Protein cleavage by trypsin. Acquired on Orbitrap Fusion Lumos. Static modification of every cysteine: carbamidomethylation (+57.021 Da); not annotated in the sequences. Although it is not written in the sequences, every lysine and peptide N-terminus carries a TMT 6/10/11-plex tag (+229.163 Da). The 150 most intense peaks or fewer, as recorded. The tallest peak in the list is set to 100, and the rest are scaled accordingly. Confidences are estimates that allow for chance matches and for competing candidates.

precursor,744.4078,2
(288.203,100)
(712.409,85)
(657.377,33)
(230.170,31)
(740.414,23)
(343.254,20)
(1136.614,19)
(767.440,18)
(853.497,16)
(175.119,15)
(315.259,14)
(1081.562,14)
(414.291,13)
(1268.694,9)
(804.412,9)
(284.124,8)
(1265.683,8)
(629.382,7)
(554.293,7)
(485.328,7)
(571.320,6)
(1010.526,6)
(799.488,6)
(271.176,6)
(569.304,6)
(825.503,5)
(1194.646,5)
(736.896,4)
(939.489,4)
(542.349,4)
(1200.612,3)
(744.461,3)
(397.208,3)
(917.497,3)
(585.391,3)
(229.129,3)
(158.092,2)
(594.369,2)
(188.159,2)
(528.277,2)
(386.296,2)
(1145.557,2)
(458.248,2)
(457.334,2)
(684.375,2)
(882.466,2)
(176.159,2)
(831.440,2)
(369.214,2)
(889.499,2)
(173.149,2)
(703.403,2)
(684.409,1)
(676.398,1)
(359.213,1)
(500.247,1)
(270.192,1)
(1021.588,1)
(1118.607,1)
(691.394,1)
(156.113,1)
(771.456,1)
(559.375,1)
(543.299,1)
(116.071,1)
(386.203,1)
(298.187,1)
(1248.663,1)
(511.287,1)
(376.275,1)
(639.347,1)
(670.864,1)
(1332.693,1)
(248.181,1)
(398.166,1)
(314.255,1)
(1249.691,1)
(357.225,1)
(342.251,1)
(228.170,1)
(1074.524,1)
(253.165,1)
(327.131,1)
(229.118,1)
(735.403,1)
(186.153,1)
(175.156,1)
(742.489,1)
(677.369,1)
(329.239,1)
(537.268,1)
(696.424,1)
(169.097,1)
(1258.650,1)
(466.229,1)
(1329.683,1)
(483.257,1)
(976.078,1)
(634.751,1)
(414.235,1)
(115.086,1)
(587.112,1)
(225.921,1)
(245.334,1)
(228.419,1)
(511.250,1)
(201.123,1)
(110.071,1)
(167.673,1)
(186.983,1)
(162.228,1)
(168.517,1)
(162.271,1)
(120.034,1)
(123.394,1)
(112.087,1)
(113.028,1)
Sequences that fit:
* LAAGDM[+15.9949]IPADLR (0.99)
Elemental formula: C61[13C]4H111N16[15N]O20S; Calculated mass: 1486.8017 Da; Precursor mass error: -0.4 ppm; Share of listed intensity explained: 81%; Observed mass: 1486.801 Da; Stretches of unproven order: P8-D10
Fragment matches: 112.087 immonium R-NH3, 158.092 y1-NH3, 169.097 internal PA, 175.119 y1, 201.123 internal DL-CO, 229.118 internal DL, 230.170 intact tag, 270.192 y2-H2O, 271.176 y2-NH3, 284.124 internal PAD, 288.203 y2, 315.259 a1, 343.254 b1, 386.203 y3-NH3, 386.296 a2, 397.208 internal IPAD, 414.291 b2, 457.334 a3, 485.328 b3, 542.349 b4, 554.293 y5-NH3, 571.320 y5, 629.382 a5, 657.377 b5, 684.409 y6, 712.409 precursor-CH4SO 2+, 735.403 precursor-H2O 2+, 740.414 b6-CH4SO, 767.440 y7-CH4SO, 804.412 b6, 831.440 y7, 853.497 b7-CH4SO, 882.466 y8-CH4SO, 889.499 a7, 917.497 b7, 939.489 y9-CH4SO, 1010.526 y10-CH4SO, 1021.588 b9-CH4SO, 1074.524 y10, 1081.562 y11-CH4SO, 1136.614 b10-CH4SO, 1145.557 y11, 1200.612 b10, 1249.691 b11-CH4SO